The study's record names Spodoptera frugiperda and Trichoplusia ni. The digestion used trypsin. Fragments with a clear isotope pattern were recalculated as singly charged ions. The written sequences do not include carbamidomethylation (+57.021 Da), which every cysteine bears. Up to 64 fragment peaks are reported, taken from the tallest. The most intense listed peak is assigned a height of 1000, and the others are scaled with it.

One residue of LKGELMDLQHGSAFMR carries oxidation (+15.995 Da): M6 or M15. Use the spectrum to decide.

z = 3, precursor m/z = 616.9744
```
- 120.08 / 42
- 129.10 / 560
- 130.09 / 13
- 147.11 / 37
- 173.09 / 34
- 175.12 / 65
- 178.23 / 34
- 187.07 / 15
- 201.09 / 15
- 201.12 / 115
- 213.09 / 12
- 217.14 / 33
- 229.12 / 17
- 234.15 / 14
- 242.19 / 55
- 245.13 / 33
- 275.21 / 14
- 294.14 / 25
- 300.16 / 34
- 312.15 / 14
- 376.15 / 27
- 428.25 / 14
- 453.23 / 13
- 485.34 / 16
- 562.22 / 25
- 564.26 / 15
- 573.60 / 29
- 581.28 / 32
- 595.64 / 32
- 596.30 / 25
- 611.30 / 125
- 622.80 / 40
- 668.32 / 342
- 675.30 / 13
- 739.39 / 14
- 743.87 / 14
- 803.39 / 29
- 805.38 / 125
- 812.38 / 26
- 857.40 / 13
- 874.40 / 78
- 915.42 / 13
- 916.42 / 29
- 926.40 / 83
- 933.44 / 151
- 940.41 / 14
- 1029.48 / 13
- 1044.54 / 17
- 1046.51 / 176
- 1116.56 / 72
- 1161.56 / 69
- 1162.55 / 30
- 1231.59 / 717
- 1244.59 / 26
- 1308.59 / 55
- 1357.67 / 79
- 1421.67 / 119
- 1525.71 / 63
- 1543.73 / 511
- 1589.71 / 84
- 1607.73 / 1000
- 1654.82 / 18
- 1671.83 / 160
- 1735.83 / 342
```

Agreement with y6 at 668.32, y9 at 1046.51 and b14 at 1543.73 is found for M6 but not for M15. Site: M6. Peptide: LKGELM[Oxidation]DLQHGSAFMR.

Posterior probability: 99%
Assigned peaks:
mz,ion
120.08,imm F
175.12,y1
187.07,GE internal
201.12,DL-CO internal
229.12,DL internal
242.19,b2
300.16,GEL internal
376.15,LM[Oxidation]D internal
428.25,b4
453.23,y3
581.28,y10^2
595.64,precursor-CH4SO^3
611.30,y5
668.32,y6
803.39,b7
805.38,y7
915.42,y8-H2O
916.42,y8-NH3
933.44,y8
1029.48,y9-NH3
1044.54,b9
1046.51,y9
1161.56,y10
1244.59,y11-CH4SO
1308.59,y11
1357.67,y12-CH4SO
1421.67,y12
1543.73,b14
1589.71,y14-H2O
1607.73,y14
1671.83,y15-CH4SO
1735.83,y15